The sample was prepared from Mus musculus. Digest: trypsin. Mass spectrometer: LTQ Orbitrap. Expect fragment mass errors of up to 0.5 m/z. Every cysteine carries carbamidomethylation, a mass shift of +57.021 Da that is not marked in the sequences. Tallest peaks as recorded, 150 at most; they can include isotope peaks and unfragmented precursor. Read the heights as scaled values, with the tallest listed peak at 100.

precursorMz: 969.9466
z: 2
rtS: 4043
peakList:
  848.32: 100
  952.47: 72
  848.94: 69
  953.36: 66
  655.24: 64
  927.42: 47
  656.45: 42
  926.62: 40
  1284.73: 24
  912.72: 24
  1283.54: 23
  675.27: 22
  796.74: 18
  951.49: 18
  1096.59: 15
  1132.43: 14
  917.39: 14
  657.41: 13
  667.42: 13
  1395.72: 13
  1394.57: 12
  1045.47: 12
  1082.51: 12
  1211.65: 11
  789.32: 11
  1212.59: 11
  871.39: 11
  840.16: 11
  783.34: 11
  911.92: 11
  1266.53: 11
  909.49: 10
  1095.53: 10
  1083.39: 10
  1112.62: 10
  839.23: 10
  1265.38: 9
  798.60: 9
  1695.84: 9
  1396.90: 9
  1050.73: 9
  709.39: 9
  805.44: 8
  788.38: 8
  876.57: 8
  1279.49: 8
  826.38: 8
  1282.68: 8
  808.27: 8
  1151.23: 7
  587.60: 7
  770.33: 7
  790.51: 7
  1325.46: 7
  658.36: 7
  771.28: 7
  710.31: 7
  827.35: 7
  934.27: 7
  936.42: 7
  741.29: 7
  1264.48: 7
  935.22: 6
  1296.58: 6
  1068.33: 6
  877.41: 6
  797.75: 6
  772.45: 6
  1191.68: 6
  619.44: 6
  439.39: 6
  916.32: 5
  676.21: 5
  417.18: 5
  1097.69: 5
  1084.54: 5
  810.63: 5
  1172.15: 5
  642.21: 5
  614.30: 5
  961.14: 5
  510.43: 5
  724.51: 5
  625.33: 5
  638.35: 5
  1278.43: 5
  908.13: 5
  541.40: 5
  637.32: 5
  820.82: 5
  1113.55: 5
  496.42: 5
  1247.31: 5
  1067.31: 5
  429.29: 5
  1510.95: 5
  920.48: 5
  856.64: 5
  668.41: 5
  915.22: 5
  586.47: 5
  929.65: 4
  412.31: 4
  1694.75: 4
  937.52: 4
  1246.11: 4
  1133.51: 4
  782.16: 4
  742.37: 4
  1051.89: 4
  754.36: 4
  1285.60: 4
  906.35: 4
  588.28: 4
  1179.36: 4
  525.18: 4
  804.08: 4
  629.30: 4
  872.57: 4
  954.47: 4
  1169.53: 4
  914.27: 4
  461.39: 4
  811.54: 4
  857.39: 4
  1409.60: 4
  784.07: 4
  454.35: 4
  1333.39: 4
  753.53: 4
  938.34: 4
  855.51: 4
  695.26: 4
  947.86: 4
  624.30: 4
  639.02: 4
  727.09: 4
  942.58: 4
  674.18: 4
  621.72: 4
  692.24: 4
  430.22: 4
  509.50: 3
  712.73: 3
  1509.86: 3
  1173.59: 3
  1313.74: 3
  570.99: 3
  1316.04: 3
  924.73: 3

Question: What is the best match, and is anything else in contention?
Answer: ENPGFDFSGAEISGNYTK[Label:13C(6)] (99%)

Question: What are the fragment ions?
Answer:
848.32,y16(2+)
675.27,y6
1132.43,y11
917.39,y8
1395.72,y13+i
1394.57,y13
1045.47,y10
789.32,b7-H2O
1695.84,y16
788.38,y7
1279.49,y12
770.33,y7-H2O
790.51,b7-H2O+i
934.27,b9-NH3
1264.48,b12
676.21,y6+i
417.18,y3
642.21,b6-H2O
588.28,y5